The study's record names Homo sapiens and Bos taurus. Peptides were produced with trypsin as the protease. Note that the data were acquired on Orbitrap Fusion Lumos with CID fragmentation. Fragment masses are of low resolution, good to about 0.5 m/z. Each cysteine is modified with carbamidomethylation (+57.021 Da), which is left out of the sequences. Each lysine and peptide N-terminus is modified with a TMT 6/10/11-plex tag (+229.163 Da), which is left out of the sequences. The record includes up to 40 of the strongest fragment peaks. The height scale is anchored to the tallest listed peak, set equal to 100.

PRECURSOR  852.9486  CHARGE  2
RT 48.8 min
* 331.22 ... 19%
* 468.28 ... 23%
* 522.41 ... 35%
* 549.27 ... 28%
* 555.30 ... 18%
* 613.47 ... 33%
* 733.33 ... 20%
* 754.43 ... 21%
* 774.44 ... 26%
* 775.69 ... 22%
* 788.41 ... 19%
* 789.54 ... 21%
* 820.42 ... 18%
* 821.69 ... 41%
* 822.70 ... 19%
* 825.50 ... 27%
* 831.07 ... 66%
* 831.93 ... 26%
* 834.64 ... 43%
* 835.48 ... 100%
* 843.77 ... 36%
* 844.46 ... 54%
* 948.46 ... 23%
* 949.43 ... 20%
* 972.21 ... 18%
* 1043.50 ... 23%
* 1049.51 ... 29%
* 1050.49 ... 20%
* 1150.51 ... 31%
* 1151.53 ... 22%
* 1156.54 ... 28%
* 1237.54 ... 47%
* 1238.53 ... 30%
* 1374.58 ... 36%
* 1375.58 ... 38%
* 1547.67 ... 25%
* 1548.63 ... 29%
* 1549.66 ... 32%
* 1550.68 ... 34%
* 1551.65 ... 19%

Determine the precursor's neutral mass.
The m/z less the proton mass (1.00728), all multiplied by 2, is 1703.883 Da.

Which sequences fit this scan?
THSTTSQAISVGMR
Confidence: high, 99%
Could also be: none

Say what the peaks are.
331.22 [b1] | 468.28 [b2] | 522.41 [b8²⁺] | 549.27 [y5] | 555.30 [b3] | 733.33 [y7] | 843.77 [prec-H2O²⁺] | 948.46 [y9] | 1043.50 [b8] | 1049.51 [y10] | 1050.49 [y10 13C] | 1150.51 [y11] | 1151.53 [y11 13C] | 1156.54 [b9] | 1237.54 [y12] | 1238.53 [y12 13C] | 1374.58 [y13] | 1375.58 [y13 13C]

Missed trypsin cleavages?
No, none.